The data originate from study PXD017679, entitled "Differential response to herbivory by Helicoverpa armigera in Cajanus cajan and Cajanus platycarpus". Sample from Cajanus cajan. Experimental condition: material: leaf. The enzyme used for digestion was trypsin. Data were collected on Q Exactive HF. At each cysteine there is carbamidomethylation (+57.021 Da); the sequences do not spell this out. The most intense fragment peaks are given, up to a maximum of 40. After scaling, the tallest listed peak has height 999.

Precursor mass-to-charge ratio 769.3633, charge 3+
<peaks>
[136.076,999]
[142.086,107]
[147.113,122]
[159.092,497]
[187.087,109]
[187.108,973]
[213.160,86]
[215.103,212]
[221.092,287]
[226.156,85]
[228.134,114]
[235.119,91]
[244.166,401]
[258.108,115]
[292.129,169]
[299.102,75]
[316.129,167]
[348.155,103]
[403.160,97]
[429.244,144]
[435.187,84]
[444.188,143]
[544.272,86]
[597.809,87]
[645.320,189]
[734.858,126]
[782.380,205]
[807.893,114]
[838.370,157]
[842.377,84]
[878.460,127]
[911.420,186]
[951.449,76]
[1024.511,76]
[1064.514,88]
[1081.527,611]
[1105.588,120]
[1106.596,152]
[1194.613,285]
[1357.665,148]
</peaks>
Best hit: DVYGAWEQYLGLEHTDNAPK
Probability: 0.99
Modifications: none; Theoretical neutral mass: 2305.0651 Da; Precursor mass error: +1.3 ppm; Backbone bonds with an ion: 14 of 19; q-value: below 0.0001; Order taken from the database: D1-V2, Y3-G4, A5-W6, E7-Q8, N17-A18
Fragment ions: 136.076 is Y immonium, 147.113 is y1, 159.092 is W immonium, 187.108 is a2, 215.103 is b2, 221.092 is int(YG), 226.156 is y2-H2O, 244.166 is y2, 258.108 is int(EQ), 292.129 is int(QY), 316.129 is int(WE), 429.244 is y4, 435.187 is b4, 444.188 is int(WEQ), 544.272 is y5, 597.809 is y11 2+, 645.320 is y6, 734.858 is y13-NH3 2+, 782.380 is y7, 807.893 is y14 2+, 911.420 is y8, 1024.511 is y9, 1081.527 is y10, 1194.613 is y11, 1357.665 is y12